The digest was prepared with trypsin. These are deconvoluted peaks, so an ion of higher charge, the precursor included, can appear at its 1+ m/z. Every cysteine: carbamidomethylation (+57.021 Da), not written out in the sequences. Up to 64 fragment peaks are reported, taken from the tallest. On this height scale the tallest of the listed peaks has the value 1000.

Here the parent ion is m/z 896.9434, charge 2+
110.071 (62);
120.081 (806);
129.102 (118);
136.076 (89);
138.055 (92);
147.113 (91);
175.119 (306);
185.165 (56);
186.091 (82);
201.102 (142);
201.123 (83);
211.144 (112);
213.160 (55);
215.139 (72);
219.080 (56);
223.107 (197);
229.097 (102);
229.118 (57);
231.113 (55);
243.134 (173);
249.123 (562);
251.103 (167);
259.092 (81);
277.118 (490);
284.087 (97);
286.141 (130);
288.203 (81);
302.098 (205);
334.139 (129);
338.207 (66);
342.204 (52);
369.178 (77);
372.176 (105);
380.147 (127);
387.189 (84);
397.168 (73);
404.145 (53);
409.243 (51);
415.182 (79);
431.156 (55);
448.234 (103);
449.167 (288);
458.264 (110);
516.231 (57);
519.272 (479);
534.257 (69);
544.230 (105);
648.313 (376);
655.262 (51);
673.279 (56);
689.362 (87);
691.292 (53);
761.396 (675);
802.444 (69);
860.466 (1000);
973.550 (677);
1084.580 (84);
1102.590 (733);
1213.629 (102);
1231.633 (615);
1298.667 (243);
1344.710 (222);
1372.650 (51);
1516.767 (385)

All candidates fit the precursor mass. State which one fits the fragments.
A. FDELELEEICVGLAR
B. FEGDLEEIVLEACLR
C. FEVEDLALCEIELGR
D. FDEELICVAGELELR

B. Match counts for b and y ions: 1 for A, 16 for B, 3 for C and 2 for D.

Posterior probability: 99%
Fragment ions: 120.08 -> imm(F); 175.12 -> y1; 185.17 -> int(IV-CO); 201.12 -> int(DL-CO); 213.16 -> int(IV); 215.14 -> int(LE-CO); 229.12 -> int(DL); 243.13 -> int(LE); 249.12 -> a2; 259.09 -> int(EE); 277.12 -> b2; 284.09 -> int(EGD-H2O); 286.14 -> int(GDL); 288.20 -> y2; 302.10 -> int(EGD); 334.14 -> b3; 342.20 -> int(EIV); 372.18 -> int(LEE); 415.18 -> int(EGDL); 431.16 -> b4-H2O; 448.23 -> y3; 449.17 -> b4; 519.27 -> y4; 648.31 -> y5; 673.28 -> b6-H2O; 691.29 -> b6; 761.40 -> y6; 860.47 -> y7; 973.55 -> y8; 1084.58 -> y9-H2O; 1102.59 -> y9; 1213.63 -> y10-H2O; 1231.63 -> y10; 1344.71 -> y11; 1516.77 -> y13